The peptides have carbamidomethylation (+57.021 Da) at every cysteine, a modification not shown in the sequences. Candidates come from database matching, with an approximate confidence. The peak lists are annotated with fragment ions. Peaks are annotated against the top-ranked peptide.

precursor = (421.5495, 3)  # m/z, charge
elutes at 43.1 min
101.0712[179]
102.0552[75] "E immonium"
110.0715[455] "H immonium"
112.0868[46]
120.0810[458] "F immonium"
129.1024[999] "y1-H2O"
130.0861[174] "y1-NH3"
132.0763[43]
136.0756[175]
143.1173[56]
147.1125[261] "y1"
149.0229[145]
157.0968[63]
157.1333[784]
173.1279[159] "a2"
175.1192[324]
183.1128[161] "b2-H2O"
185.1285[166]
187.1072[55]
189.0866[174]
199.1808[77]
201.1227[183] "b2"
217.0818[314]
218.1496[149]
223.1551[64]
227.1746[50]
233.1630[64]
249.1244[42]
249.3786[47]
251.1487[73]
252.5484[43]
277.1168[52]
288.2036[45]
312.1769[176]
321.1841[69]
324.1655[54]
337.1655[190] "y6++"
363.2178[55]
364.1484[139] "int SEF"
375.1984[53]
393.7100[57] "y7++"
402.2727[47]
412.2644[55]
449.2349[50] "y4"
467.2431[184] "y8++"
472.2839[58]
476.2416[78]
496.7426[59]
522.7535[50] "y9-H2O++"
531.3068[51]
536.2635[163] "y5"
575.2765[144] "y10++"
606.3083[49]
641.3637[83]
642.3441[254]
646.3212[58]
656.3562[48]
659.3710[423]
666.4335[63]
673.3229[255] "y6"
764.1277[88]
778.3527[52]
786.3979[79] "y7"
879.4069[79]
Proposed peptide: LSEFIHSNTSK
Confidence: 0.99
Chemical formula: C55H87N15O19; Mass error: -2.8 ppm; Backbone bonds with an ion: 8 of 10; Species: Mus musculus; Residues whose order the peaks leave open: N8-S10

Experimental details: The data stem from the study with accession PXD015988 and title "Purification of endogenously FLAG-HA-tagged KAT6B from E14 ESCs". Biological source: Mus musculus. Experimental condition: strain: E14 embryonic stem cells; material: nuclear extract; genotype: endogenous N-terminal FLAG-HA-tagged Kat6b; treatment: FLAG affinity purification, bait KAT6B; extract: anti-FLAG pull-down eluate, in-gel trypsin digest. Digestion: trypsin. Instrument: Orbitrap Fusion Lumos; fragmentation: HCD.